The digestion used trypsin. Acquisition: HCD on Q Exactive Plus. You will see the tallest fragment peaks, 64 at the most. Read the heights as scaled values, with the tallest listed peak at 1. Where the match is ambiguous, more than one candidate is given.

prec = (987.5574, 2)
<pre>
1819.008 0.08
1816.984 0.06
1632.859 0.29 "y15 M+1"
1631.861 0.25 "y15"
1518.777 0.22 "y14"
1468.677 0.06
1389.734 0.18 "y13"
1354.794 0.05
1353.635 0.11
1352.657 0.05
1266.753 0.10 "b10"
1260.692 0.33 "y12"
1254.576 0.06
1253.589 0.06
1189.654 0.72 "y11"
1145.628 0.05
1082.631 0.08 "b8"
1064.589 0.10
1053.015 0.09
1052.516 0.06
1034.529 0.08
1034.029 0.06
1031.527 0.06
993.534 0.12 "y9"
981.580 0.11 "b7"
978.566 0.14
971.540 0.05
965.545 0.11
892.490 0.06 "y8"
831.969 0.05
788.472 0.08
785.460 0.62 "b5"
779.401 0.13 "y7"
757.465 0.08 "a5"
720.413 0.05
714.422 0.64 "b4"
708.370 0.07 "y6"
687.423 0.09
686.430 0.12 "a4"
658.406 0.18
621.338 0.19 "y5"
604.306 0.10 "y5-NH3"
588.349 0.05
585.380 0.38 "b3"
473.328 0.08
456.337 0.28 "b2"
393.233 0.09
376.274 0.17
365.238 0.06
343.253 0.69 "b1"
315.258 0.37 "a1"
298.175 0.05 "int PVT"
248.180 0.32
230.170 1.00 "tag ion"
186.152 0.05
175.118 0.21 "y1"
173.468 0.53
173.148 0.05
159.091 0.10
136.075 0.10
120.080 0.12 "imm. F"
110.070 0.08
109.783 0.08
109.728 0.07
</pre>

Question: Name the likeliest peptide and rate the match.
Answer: (+229.16)-IIEEAPVTIASPTTFR [very strong]

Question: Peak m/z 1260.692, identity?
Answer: That peak, m/z 1260.692, is y12: the last 12 residues (APVTIASPTTFR), charge 1+.

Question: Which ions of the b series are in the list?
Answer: b1, b2, b3, b4, b5, b7, b8 and b10.

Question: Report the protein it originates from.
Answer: Acetyl-CoA carboxylase-like protein (CTHT_0021690, G0S3L5, Chaetomium thermophilum), residues 326 to 341.